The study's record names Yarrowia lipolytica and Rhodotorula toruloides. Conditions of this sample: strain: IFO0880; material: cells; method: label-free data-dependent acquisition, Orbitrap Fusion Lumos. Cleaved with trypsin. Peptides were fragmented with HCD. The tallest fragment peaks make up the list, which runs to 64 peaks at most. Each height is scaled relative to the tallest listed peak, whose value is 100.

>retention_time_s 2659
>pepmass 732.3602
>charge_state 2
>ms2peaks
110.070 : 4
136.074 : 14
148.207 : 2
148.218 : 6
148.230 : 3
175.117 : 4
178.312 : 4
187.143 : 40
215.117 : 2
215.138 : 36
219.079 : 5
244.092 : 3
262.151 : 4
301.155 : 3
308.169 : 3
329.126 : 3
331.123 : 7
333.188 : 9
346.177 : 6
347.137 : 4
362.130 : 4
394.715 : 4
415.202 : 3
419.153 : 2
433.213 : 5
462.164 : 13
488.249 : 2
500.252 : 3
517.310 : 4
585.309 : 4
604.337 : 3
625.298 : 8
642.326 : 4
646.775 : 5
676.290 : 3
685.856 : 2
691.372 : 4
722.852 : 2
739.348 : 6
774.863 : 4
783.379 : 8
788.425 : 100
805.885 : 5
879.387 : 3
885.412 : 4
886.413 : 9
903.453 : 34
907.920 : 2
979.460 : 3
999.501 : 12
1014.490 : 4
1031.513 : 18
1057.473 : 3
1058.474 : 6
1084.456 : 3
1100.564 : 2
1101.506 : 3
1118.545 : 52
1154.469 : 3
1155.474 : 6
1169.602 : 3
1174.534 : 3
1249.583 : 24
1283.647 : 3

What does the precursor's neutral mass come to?
The m/z less the proton mass (1.00728), all multiplied by 2, is 1462.706 Da.

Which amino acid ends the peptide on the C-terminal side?
Arginine, i.e. R.

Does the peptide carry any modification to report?
Modifications to report: none.

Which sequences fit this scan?
TLMSQDPSSAIASR
Confidence: 99%

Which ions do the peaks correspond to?
m/z 175.117: y1
m/z 262.151: y2
m/z 333.188: y3
m/z 517.310: y5
m/z 604.337: y6
m/z 691.372: y7
m/z 788.425: y8
m/z 394.715: y8²⁺
m/z 903.453: y9
m/z 1031.513: y10
m/z 1118.545: y11
m/z 1249.583: y12
m/z 625.298: y12²⁺
m/z 215.138: b2
m/z 346.177: b3
m/z 433.213: b4
m/z 676.290: b6
m/z 886.413: y9-NH3
m/z 1014.490: y10-NH3
m/z 1101.506: y11-NH3
m/z 415.202: b4-H2O
m/z 187.143: a2
m/z 219.079: int. MS
m/z 244.092: int. QD
m/z 329.126: int. MSQ-H2O
m/z 331.123: int. SQD
m/z 347.137: int. MSQ
m/z 462.164: int. MSQD